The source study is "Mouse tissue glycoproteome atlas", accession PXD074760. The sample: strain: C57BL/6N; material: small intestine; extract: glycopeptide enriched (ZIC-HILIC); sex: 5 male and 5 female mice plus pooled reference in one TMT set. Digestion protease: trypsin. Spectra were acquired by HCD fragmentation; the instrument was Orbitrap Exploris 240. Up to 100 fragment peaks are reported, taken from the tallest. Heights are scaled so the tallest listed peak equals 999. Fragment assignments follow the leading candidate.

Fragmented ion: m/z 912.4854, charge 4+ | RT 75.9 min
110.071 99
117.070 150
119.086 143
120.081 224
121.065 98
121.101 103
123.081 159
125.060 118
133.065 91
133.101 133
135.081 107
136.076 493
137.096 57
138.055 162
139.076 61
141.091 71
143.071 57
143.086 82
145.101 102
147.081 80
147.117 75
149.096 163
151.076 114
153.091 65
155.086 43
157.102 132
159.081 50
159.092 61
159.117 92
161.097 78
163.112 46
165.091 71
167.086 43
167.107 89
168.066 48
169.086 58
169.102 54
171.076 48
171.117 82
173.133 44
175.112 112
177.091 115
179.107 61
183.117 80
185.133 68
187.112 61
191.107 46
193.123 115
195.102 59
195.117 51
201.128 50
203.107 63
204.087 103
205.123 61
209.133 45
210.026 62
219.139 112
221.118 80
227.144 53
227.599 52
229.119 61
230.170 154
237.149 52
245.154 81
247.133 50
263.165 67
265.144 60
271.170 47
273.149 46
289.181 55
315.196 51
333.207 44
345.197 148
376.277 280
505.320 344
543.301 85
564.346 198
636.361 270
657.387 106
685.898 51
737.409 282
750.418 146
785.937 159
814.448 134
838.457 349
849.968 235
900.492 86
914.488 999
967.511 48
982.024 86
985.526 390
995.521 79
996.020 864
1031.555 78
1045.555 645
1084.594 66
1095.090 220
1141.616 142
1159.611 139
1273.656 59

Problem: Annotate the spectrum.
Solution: {"376.28": "y1 +K[TMT6plex]", "505.32": "y2 +E", "636.36": "y3 +M", "737.41": "y4 +T", "838.46": "y5 +T", "985.53": "y6 +F", "1084.59": "y7 +V", "1141.62": "y8 +G", "345.20": "b1 +[TMT6plex]-D", "543.30": "b3 +PT", "564.35": "b6²⁺ +NIK[TMT6plex]", "657.39": "b7²⁺ +W", "685.90": "b8²⁺ +G", "750.42": "b9²⁺ +E", "785.94": "b10²⁺ +A", "814.45": "b11²⁺ +G", "849.97": "b12²⁺ +A", "914.49": "b13²⁺ +E", "996.02": "b14²⁺ +Y", "1045.56": "b15²⁺ +V", "1095.09": "b16²⁺ +V", "1159.61": "b17²⁺ +E", "967.51": "y6-H2O", "1273.66": "b20-NH3²⁺", "229.12": "internal-VE", "120.08": "imm(F)", "136.08": "imm(Y)", "159.09": "imm(W)", "230.17": "intact tag"}

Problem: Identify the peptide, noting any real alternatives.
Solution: [TMT6plex]-DPTNIK[TMT6plex]WGEAGAEYVVESTGVFTTMEK[TMT6plex]
Estimated confidence: secure

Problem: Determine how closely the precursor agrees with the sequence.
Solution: Error in ppm: +7.7 (calculated m/z 912.4784).

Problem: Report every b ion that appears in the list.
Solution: b1, b3, b6, b7, b8, b9, b10, b11, b12, b13, b14, b15, b16 and b17.

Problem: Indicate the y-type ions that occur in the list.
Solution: y1, y2, y3, y4, y5, y6, y7 and y8.

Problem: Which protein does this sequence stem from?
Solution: Glyceraldehyde-3-phosphate dehydrogenase (Gapdh, P16858), residues 79 to 105 (shared; other genes: 2).